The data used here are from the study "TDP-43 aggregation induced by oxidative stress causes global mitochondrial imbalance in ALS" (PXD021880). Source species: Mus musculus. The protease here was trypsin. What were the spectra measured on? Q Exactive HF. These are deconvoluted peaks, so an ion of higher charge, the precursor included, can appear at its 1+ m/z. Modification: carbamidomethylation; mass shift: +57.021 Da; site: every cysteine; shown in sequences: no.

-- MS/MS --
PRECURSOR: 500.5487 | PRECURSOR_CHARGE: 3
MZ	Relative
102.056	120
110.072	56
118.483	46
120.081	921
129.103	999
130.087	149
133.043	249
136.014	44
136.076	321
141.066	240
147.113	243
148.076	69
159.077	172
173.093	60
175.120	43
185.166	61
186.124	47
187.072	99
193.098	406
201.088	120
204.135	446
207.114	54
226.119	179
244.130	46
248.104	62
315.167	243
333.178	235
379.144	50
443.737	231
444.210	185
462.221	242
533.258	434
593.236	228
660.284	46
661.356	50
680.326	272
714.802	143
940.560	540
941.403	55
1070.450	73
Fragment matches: 147.11 (y1); 204.14 (y2); 333.18 (y3); 462.22 (y4); 533.26 (y5); 680.33 (y6); 941.40 (y8); 1070.45 (y9); 714.80 (y12²⁺); 187.07 (b2); 660.28 (b6); 129.10 (y1-H2O); 130.09 (y1-NH3); 186.12 (y2-H2O); 315.17 (y3-H2O); 444.21 (y4-H2O); 159.08 (a2); 173.09 (int(AE-CO)); 201.09 (int(AE)); 244.13 (int(DK)); 379.14 (int(CFA)); 102.06 (imm E); 120.08 (imm F); 133.04 (imm C(cam))
Possible peptides: {"ADDKETCFAEEGK": "high, 99%"}
Modified residues: only the fixed ones
Chemical formula: C61H94N16O26S
Precursor error: -0.2 ppm
Matched intensity: 68%
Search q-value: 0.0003
Measured neutral mass: 1498.624 Da